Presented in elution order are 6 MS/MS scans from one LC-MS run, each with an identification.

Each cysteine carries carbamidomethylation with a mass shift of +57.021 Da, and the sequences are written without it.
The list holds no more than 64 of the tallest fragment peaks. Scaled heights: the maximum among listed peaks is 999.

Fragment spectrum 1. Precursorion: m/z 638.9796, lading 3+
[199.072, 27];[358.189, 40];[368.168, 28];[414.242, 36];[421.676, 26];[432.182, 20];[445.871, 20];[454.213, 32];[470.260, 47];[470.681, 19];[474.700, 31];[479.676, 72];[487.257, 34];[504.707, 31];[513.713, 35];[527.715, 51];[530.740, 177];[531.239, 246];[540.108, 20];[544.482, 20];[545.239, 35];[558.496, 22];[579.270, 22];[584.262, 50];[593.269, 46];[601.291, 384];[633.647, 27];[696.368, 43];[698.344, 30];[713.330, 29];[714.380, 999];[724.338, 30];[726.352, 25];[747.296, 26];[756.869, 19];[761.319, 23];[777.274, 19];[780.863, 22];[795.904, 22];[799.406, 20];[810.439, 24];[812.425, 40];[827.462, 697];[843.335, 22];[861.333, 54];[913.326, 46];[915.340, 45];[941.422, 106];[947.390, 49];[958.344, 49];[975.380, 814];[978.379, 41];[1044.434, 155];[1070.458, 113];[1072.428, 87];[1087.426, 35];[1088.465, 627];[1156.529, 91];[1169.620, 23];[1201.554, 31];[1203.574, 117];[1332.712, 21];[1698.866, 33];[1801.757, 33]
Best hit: TDTEHYNNIILNENPK
Confidence: 0.99
Precursor neutral mass: 1913.917 Da
Peaks accounted for: 714.380 = y6; 975.380 = b8; 827.462 = y7; 1088.465 = b9; 601.291 = y5; 1070.458 = b9-H2O; 479.676 = b8-NH3(2+); 861.333 = b7; 584.262 = y5-NH3; 947.390 = a8; 958.344 = b8-NH3; 470.260 = int ILNE; 696.368 = y6-H2O; 414.242 = y7(2+); 487.257 = y4; 1698.866 = y14; 1201.554 = b10; 199.072 = b2-H2O; 747.296 = b6; 810.439 = y7-NH3; 843.335 = b7-H2O; 799.406 = y13(2+)

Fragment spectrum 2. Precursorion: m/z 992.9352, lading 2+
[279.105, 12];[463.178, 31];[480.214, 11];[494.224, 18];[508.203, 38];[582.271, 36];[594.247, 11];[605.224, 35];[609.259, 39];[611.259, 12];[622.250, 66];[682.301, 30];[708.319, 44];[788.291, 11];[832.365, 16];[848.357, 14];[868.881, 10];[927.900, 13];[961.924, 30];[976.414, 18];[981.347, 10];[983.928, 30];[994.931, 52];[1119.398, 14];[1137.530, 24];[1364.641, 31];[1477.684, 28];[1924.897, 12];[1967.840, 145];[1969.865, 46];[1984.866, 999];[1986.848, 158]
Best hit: QTDYNPEGCIVVDSMEK
Confidence: 0.90
Precursor neutral mass: 1983.856 Da
Peaks accounted for: 1984.866 = parent; 622.250 = b5; 708.319 = y6; 609.259 = y5; 508.203 = b4; 605.224 = b5-NH3; 983.928 = parent-H2O(2+); 1477.684 = y13; 1137.530 = y10; 494.224 = y4; 848.357 = b7; 480.214 = a4

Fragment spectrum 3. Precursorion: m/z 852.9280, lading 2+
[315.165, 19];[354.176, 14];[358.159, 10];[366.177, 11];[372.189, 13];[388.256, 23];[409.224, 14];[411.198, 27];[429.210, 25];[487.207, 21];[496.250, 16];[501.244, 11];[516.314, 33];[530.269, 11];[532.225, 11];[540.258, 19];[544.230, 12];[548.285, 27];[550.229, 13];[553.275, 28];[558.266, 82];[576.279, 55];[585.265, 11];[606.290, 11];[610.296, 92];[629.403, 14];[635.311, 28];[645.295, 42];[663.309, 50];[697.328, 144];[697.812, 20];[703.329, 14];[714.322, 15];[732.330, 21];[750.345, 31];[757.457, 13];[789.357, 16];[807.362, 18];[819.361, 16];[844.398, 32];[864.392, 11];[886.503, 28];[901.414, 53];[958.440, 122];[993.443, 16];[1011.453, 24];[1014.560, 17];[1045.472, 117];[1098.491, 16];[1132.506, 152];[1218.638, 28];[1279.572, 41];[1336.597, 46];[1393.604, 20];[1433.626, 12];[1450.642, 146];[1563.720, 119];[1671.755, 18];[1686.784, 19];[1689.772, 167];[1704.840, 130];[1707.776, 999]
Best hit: LDEEGFQEQLQLQK
Confidence: 0.90
Precursor neutral mass: 1703.841 Da
Peaks accounted for: 1704.840 = parent; 516.314 = y4; 844.398 = parent-NH3(2+); 886.503 = y7; 1218.638 = y10; 388.256 = y3; 487.207 = b4; 1014.560 = y8; 819.361 = b7; 629.403 = y5; 757.457 = y6; 544.230 = b5; 358.159 = b3

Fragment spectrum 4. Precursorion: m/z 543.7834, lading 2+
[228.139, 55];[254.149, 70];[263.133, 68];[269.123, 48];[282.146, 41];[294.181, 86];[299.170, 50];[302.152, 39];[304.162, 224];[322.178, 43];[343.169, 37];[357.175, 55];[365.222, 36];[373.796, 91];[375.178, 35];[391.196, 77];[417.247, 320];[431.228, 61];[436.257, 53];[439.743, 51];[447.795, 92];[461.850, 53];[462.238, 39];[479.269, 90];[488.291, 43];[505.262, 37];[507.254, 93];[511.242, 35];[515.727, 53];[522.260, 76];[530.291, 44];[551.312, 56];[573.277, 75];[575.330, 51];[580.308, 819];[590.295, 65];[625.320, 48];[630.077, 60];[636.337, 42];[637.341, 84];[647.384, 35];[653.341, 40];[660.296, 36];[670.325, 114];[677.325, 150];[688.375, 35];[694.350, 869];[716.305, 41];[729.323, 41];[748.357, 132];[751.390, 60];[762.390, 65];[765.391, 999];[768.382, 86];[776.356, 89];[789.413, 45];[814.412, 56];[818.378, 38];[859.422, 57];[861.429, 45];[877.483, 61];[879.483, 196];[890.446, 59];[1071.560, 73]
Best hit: [Gln->pyro-Glu]-QPLANYLER
Confidence: 0.99
Precursor neutral mass: 1085.552 Da
Peaks accounted for: 765.391 = y6; 694.350 = y5; 580.308 = y4; 417.247 = y3; 304.162 = y2; 677.325 = y5-NH3; 748.357 = y6-NH3; 670.325 = b6; 507.254 = b5; 479.269 = y8-H2O(2+); 294.181 = a3; 391.196 = int NYL; 431.228 = y7-NH3(2+); 439.743 = y7(2+); 299.170 = int LAN; 322.178 = b3; 282.146 = y4-NH3(2+); 462.238 = int LANY

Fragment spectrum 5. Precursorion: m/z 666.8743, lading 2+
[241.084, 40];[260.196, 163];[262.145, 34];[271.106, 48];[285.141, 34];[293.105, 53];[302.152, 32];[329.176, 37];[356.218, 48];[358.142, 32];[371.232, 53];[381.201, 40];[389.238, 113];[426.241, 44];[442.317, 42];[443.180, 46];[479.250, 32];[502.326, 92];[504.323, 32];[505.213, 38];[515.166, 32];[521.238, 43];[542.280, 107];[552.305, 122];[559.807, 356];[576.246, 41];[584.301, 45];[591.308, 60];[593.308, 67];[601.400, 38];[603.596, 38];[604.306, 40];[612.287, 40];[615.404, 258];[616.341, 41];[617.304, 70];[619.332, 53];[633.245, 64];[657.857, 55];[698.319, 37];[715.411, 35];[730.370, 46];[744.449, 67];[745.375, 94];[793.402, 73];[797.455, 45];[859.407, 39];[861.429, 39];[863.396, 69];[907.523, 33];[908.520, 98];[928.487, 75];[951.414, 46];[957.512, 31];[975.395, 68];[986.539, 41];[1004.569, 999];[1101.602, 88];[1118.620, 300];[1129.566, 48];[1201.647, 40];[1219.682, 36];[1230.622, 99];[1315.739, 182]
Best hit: ITNPYELIELK
Confidence: 0.99
Precursor neutral mass: 1331.734 Da
Peaks accounted for: 1004.569 = y8; 559.807 = y9(2+); 1118.620 = y9; 615.404 = y5; 260.196 = y2; 389.238 = y3; 745.375 = int PYELIE; 502.326 = y4; 1101.602 = y9-NH3; 744.449 = y6; 657.857 = parent-H2O(2+); 371.232 = y3-H2O; 356.218 = int ELI; 426.241 = b4; 986.539 = y8-H2O; 1201.647 = y10-H2O; 329.176 = b3; 907.523 = y7

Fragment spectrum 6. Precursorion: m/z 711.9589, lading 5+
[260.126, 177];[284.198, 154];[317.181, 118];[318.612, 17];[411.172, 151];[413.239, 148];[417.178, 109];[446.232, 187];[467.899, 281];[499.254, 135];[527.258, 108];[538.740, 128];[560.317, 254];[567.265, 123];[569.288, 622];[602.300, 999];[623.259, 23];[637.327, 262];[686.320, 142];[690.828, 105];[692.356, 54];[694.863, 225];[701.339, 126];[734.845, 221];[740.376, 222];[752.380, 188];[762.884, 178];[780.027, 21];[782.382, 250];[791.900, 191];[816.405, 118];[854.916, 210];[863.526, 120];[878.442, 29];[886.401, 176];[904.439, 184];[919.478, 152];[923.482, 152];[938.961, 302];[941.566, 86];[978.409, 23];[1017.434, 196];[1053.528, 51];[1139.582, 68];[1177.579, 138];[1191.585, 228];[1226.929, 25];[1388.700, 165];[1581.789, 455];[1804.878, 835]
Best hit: STKEPASHWITGTQGVAPGFDPLQMMIDEAGKR
Confidence: 0.90
Precursor neutral mass: 3554.758 Da
Peaks accounted for: 602.300 = y16(3+); 1804.878 = y16; 569.288 = b10(2+); 1581.789 = b15; 637.327 = y11-H2O(2+); 560.317 = y5; 782.382 = b15-H2O(2+); 694.863 = y12(2+); 752.380 = y13(2+); 446.232 = b4; 762.884 = b14(2+); 260.126 = int TGT; 1388.700 = y12; 919.478 = y8; 701.339 = b7; 317.181 = b3; 417.178 = int PGFD; 692.356 = int PASHWI

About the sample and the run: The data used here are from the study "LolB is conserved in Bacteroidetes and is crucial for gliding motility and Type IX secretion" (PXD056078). The biological source of the sample is Flavobacterium johnsoniae. Proteins were subjected to digestion with trypsin. The instrument was timsTOF Pro.